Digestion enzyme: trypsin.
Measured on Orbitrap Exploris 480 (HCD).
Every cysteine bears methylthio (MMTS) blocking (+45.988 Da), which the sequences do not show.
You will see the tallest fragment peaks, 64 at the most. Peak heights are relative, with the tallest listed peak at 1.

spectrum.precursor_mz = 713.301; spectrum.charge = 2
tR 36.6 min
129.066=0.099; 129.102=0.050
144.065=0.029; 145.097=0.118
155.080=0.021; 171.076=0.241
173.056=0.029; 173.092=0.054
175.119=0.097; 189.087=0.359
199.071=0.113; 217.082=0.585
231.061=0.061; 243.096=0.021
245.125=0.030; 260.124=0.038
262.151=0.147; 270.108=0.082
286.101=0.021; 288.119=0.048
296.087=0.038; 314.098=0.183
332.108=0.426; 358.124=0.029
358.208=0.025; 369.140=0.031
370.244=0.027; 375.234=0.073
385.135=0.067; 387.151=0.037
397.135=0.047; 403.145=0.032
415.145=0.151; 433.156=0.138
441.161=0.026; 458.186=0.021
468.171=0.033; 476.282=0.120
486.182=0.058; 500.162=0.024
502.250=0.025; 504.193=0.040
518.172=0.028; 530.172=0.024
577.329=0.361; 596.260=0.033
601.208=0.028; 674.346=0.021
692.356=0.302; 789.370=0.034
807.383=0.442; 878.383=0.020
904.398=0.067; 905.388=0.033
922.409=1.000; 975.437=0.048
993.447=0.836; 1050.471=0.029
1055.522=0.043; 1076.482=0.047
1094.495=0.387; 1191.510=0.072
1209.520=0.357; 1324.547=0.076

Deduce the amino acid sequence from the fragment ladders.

Neutral precursor mass: 1424.587 Da, from m/z 713.301 at charge 2+.

y ions, from the C-terminus, starting at water plus a proton (19.018):
y1 175.119: +156.101 = R
y2 262.151: +87.032 = S
y3 375.234: +113.083 = L/I
y4 476.282: +101.048 = T
y5 577.329: +101.047 = T
y6 692.356: +115.027 = D
y7 807.383: +115.027 = D
y8 922.409: +115.026 = D
y9 993.447: +71.038 = A
y10 1094.495: +101.048 = T
y11 1209.520: +115.025 = D
y12 1324.547: +115.027 = D
Spacing between the final y ion and MH+: 101.05 = T

b-ion series, N-terminus onward, starting at 1.007 (a proton):
b2 217.082: +216.075 = a gap that could be D + T, or E + S
b3 332.108: +115.026 = D
b4 433.156: +101.048 = T
b5 504.193: +71.037 = A

So the match is TDDTADDDTTLSR, and its mass works out to 1424.590 Da. Caveat: nothing in these steps tells L from I.

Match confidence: high, 99%
Peak identities:
922.409	y8
993.447	y9
217.082	b2
807.383	y7
332.108	b3
1094.495	y10
577.329	y5
189.087	a2
1209.520	y11
692.356	y6
314.098	b3-H2O
415.145	b4-H2O
262.151	y2
433.156	b4
476.282	y4
145.097	int(TA-CO)
199.071	b2-H2O
175.119	y1
270.108	int(DTA-H2O)
1324.547	y12
375.234	y3
1191.510	y11-H2O
904.398	y8-H2O
231.061	int(DD)
486.182	b5-H2O
173.092	int(TA)
975.437	y9-H2O
288.119	int(DTA)
1076.482	y10-H2O
504.193	b5
789.370	y7-H2O
596.260	y11-H2O^2
905.388	y8-NH3
403.145	int(DDTA)
245.125	y2-NH3
601.208	b6-H2O
358.208	y3-NH3
674.346	y6-H2O
155.080	int(TA-H2O)